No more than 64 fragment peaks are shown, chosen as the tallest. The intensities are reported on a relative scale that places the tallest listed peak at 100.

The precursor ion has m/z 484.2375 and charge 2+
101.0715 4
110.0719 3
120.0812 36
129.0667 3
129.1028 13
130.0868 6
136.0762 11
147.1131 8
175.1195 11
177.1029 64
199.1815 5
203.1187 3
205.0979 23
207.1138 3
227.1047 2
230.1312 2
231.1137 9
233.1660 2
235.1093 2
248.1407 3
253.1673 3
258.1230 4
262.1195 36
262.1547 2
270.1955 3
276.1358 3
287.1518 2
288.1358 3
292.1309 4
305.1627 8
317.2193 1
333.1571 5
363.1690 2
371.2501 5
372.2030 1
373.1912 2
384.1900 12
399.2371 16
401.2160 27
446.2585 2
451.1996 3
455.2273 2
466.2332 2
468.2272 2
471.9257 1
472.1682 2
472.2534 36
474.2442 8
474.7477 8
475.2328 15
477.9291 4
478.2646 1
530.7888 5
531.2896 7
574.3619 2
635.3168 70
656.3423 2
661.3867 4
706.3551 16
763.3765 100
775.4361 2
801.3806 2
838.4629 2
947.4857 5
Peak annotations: 175.1195 (y1) | 401.2160 (y3) | 472.2534 (y4) | 635.3168 (y5) | 706.3551 (y6) | 763.3765 (y7) | 205.0979 (b2) | 262.1195 (b3) | 333.1571 (b4) | 384.1900 (y3-NH3) | 455.2273 (y4-NH3) | 177.1029 (a2) | 305.1627 (a4) | 475.2328 (prec-H2O^2) | 101.0715 (GA-CO internal) | 129.0667 (GA internal) | 207.1138 (AY-CO internal) | 227.1047 (PE internal) | 235.1093 (AY internal) | 276.1358 (FGA internal) | 292.1309 (GAY internal) | 363.1690 (GAYA internal) | 120.0812 (imm(F)) | 136.0762 (imm(Y))
Plausible peptides:
- GFGAYAPER | 99%
Formula: C44H62N12O13; Calculated mass: 966.4559 Da; Error: +4.7 ppm; Backbone bonds with an ion: 6 of 8; Protein's organism: Nitratidesulfovibrio vulgaris

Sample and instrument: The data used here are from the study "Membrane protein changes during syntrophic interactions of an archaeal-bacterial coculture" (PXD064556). The study covers Nitratidesulfovibrio vulgaris str. Hildenborough and Methanococcus maripaludis S2. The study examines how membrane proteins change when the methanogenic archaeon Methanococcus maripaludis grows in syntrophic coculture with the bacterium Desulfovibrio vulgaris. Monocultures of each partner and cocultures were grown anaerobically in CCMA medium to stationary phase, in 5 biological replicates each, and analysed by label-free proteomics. The sample: material: whole cells; medium: CCMA medium, anaerobic, 37 °C; time: stationary phase. The digestion used trypsin. Instrument: Orbitrap Exploris 480, HCD.